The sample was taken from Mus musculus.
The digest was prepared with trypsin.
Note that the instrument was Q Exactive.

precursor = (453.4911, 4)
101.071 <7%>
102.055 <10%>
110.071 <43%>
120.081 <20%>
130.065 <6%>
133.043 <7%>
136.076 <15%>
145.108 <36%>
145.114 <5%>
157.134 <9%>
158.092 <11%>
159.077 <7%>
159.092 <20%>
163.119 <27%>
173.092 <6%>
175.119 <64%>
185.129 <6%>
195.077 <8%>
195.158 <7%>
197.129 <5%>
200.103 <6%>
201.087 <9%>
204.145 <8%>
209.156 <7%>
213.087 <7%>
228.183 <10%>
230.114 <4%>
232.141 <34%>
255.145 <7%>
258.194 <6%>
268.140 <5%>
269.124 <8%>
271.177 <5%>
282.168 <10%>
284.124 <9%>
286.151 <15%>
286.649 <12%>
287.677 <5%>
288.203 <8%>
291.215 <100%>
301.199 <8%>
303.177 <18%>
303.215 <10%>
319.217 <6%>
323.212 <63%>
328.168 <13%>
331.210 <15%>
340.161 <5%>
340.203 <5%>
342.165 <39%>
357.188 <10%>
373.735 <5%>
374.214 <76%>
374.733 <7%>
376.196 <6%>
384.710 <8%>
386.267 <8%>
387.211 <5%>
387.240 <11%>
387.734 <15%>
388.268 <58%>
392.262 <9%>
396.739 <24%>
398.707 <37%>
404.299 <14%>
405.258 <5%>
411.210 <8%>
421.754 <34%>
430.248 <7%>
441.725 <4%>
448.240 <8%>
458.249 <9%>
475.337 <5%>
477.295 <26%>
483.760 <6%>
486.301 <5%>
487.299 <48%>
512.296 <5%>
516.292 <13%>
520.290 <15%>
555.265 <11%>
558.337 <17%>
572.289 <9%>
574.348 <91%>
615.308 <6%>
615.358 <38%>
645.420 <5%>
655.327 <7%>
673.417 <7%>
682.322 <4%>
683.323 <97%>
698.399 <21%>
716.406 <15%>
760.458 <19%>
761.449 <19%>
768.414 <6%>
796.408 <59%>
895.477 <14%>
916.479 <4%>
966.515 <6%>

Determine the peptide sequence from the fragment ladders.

The precursor has m/z 453.4911 and charge 4+, which gives a neutral mass of 1809.935 Da.

y series (read from the C-terminus; start 19.018, water plus a proton):
y1 175.119: +156.101 = R
y2 303.177: +128.058 = Q
y3 374.214: +71.037 = A
y4 487.299: +113.085 = L/I
y5 558.337: +71.038 = A
y6 615.358: +57.021 = G
y7 716.406: +101.048 = T
y9 916.479: +200.073 = a gap that could be A + E
From: last y ion; to: whole peptide (MH+); difference: 894.46 = residues left unassigned

b series | from N-terminus | start H+ (1.007):
b1 282.168: +281.161 = H with the terminal +144.10
b2 411.210: +129.042 = E
b4 555.265: +144.055 = a gap that could be G + S
b5 683.323: +128.058 = Q
b6 796.408: +113.085 = L/I
b7 895.477: +99.069 = V
b8 966.515: +71.038 = A

b 966.515 plus y 716.406 differs from the neutral mass plus two protons by 129.03 = E

Sequence with mass gaps: (+144.10)-HE[144.055]QLVAETGALAQR. Each L may be isoleucine.

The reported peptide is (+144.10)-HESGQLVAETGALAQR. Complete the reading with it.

SG accounts for the 144.055 gap (calc. 144.053).
The peptide's calculated mass is 1809.946 Da.

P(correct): 99%
Fragment ions:
Imm-Q: 101.07
Imm-E: 102.06
Imm-H: 110.07
cleaved tag: 145.11
y1-NH3: 158.09
y1: 175.12
int TGA: 230.11
b1: 282.17
y2-NH3: 286.15
y2: 303.18
b5++: 342.17
y3-NH3: 357.19
y3: 374.21
b6++: 398.71
b2: 411.21
b7++: 448.24
b8++: 483.76
y4: 487.30
b4: 555.27
y5: 558.34
y6: 615.36
a5: 655.33
b5: 683.32
y7-H2O: 698.40
y7: 716.41
a6: 768.41
b6: 796.41
b7: 895.48
y9: 916.48
b8: 966.52